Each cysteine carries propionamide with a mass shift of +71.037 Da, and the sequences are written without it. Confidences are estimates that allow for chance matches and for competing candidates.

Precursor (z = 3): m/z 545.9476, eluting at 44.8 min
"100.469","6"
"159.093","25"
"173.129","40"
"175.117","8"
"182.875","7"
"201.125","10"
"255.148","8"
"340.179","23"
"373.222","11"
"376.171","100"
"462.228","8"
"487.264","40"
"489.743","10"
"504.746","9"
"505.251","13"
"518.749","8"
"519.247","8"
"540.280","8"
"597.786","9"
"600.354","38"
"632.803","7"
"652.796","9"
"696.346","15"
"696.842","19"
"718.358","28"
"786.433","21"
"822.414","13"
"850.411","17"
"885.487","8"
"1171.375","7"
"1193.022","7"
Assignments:
175.12,y1
373.22,y3
487.26,y4
600.35,y5
786.43,y6
885.49,y7
597.79,y10^2+
718.36,y12^2+
201.13,b2
850.41,b8
255.15,y2-NH3
173.13,a2
822.41,a8
540.28,prec-NH3^3+
159.09,imm. W
Best hit: SLLQGVDVWLNTPR and a calcium ion in place of two protons (+37.947 Da), position not fixed by the fragments
Probability correct: 0.90
From protein: Maltodextrin phosphorylase (SAMN02745219_00188, A0A1M6AL29)

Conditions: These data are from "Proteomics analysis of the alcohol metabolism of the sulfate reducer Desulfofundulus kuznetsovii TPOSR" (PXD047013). The material is from Desulfofundulus sp. TPOSR. Sample conditions: strain: TPOSR (DSM 110707); genome: GCF_011393055.1; material: cells; treatment: lactate (20 mM) as electron donor; time: mid-exponential phase. Enzyme: trypsin. MS/MS on Orbitrap Exploris 480, fragmentation by HCD.